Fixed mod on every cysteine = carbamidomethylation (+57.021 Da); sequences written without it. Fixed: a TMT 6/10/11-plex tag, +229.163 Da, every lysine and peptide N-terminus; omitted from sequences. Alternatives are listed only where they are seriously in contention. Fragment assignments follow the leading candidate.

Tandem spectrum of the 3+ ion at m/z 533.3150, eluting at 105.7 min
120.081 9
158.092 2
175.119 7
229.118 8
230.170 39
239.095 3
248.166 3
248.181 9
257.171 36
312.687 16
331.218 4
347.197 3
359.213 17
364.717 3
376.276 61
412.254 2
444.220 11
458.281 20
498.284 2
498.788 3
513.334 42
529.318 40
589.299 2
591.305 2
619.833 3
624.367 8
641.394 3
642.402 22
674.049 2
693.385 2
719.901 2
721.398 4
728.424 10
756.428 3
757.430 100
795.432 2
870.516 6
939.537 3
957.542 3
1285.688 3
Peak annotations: 376.276 y(1), 513.334 y(2), 257.171 y(2) 2+, 641.394 y(3), 728.424 y(4), 364.717 y(4) 2+, 359.213 b(1), 458.281 b(2), 529.318 b(3), 642.402 b(4), 757.430 b(5), 870.516 b(6), 957.542 b(7), 624.367 y(3)-NH3, 312.687 y(3)-NH3 2+, 412.254 y(5)-H2O 2+, 939.537 b(7)-H2O, 331.218 a(1), 229.118 LD internal, 230.170 tag ion
Sequences that fit:
* EVALDLSQHK	firm
Calculated monoisotopic mass: 1596.9241 Da; Matched intensity: 85%; Bonds covered: 9 of 9; Organism: Homo sapiens; Stretches of unproven order: none

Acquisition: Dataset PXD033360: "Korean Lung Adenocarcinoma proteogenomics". Species sampled: Homo sapiens. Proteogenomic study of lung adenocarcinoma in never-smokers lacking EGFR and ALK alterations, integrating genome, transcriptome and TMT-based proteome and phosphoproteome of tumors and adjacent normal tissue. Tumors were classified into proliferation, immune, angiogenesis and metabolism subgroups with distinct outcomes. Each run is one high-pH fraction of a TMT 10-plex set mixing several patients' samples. Recorded for this sample: material: lung tissue; clinical group: never-smoker lung adenocarcinoma without EGFR or ALK alteration; extract: tryptic peptides, high-pH reversed-phase fraction, global proteome; fraction: 12. The peptides come from proteins digested with trypsin. Setup: Q Exactive, HCD.